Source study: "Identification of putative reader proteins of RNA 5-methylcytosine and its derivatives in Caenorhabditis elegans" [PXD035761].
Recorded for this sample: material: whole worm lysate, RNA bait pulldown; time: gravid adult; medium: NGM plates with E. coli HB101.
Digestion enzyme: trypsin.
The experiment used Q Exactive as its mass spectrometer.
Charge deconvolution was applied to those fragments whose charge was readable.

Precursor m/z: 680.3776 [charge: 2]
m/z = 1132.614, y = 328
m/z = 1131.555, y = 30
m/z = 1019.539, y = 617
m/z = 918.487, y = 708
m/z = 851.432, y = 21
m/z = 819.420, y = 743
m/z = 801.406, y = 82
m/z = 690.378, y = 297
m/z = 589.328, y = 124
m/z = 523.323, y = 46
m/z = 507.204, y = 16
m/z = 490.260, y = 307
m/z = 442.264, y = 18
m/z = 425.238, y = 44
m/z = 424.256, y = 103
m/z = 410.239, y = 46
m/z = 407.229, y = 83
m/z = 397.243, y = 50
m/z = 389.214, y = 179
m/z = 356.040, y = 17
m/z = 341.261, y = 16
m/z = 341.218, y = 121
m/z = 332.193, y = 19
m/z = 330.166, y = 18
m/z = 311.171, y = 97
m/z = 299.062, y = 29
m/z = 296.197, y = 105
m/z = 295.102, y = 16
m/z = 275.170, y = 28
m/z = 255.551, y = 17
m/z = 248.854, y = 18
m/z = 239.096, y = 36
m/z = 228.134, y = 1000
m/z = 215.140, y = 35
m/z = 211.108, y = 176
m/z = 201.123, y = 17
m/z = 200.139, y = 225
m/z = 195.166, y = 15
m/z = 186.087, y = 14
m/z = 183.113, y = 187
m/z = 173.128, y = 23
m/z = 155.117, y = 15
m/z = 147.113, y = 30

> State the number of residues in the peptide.
Number of residues: 13.

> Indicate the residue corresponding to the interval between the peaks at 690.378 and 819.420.
They sit 129.042 apart, and that matches glutamate (E) (residue mass 129.043).

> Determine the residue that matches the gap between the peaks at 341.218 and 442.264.
The distance between the peaks is 101.046, which fits the residue mass of threonine (T), 101.048.

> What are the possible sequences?
1) LNLTVETVTGGQK (high)

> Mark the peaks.
  147.11 y1
  275.17 y2
  332.19 y3
  389.21 y4
  490.26 y5
  589.33 y6
  690.38 y7
  819.42 y8
  918.49 y9
  1019.54 y10
  1132.61 y11
  228.13 b2
  341.22 b3
  442.26 b4
  801.41 y8-18
  211.11 b2-17
  424.26 b4-18
  425.24 b4-17
  523.32 b5-18
  200.14 a2
  173.13 int TV-28
  183.11 int TV-18
  186.09 int GQ
  201.12 int TV
  215.14 int LT
  330.17 int TVE

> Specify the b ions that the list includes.
b2, b3 and b4.

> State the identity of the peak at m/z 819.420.
Ion: y8. m/z: 819.420. Corresponds to the last 8 residues (ETVTGGQK), charge 1+.

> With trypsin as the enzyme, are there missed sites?
No, none.

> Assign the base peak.
The peak at m/z 228.134 is assigned to b2, which represents the first 2 residues (LN), charge 1+.